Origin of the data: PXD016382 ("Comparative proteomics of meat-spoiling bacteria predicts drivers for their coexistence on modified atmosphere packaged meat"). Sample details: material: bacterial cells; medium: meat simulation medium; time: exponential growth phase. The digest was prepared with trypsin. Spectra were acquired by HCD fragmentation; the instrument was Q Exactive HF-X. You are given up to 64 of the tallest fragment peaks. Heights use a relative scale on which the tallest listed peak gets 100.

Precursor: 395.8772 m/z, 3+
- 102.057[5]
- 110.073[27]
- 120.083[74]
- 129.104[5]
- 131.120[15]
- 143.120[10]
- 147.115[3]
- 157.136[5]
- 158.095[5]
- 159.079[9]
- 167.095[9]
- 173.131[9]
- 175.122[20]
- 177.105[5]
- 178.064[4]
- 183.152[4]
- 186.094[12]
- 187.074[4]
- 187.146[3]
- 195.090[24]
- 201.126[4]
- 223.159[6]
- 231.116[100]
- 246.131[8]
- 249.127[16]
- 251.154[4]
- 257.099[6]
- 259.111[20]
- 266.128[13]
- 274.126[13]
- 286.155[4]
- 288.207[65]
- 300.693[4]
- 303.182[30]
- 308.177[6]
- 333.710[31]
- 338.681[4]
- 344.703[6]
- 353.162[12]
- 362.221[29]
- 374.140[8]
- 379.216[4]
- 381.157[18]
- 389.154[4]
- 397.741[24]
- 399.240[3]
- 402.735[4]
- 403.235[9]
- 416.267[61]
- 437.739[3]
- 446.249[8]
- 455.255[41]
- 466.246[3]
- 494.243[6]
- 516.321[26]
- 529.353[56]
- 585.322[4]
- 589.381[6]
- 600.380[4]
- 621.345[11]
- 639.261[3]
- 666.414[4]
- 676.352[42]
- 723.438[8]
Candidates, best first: {"EFDAGHILGAR": "very strong"}
Error: +13.4 ppm; Matched intensity: 58%; Backbone bonds with an ion: 8 of 10; Neutral mass: 1184.610 Da
Peaks accounted for:
  175.122 y1
  303.182 y3
  416.267 y4
  529.353 y5
  666.414 y6
  333.710 y6^2+
  723.438 y7
  362.221 y7^2+
  397.741 y8^2+
  455.255 y9^2+
  158.095 y1-17
  286.155 y3-17
  399.240 y4-17
  446.249 y9-18^2+
  259.111 b2-18
  374.140 b3-18
  639.261 b6-18
  102.057 a1
  249.127 a2
  159.079 DA-28 internal
  167.095 GH-28 internal
  187.074 DA internal
  195.090 GH internal
  223.159 HI-28 internal
  251.154 HI internal
  266.128 AGH internal
  308.177 GHI internal
  379.216 AGHI internal
  381.157 DAGH internal
  110.073 imm. H
  120.083 imm. F